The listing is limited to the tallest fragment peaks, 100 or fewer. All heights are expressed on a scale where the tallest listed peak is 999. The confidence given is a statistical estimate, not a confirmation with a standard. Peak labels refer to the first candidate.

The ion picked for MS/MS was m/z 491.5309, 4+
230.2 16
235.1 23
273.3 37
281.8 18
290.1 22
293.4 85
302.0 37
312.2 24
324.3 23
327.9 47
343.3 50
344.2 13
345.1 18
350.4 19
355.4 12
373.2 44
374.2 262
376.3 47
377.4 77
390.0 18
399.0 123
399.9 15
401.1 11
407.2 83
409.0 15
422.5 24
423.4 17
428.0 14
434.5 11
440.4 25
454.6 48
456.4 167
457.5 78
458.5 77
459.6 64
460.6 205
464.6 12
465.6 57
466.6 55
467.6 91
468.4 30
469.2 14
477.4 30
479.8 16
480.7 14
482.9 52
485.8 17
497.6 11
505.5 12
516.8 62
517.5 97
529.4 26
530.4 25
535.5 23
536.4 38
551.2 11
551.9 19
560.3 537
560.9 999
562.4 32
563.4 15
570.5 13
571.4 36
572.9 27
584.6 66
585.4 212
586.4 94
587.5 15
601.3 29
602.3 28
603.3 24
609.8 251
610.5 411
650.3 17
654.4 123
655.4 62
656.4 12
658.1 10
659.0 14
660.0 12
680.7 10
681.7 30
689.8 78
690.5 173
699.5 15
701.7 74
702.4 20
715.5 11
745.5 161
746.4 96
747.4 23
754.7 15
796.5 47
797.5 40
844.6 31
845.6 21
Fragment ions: 293.4 b3^2 | 343.3 b1 | 374.2 y7^3 | 376.3 y1 | 399.0 y4^2 | 407.2 y8^3 | 456.4 b2 | 460.6 y9^3 | 467.6 y5^2 | 560.3 y7^2 | 562.4 y2 | 563.4 y2 iso1 | 585.4 b3 | 586.4 b3 iso1 | 609.8 y8^2 | 745.5 b4 | 746.4 b4 iso1 | 796.5 y4 | 844.6 b5 | 845.6 b5 iso1
Rank 1: (tmt)-IIEC(cam)VSVHPHWK(tmt) - 99%
PTMs: a TMT 6/10/11-plex tag on the N-terminus, carbamidomethylation on C4 and a TMT 6/10/11-plex tag on K12 | Calculated mass: 1962.0915 Da | Precursor mass error: +1.5 ppm | Matched intensity: 40% | Bonds covered: 9 of 11

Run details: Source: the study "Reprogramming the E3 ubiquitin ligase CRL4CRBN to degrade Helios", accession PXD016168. The sample was sourced from Homo sapiens. The sample: run type: fraction series; strain: Jurkat; material: cells; health: T-cell acute lymphoblastic leukemia cell line; time: 4 hours; tmt channels: vehicle (DMSO) x3, ALV1 1 µM, ALV2 1 µM; fraction: 8. Cleaved with trypsin. Which instrument and fragmentation? Orbitrap Fusion Lumos and CID. MS2 resolution: low (0.5 m/z tolerance).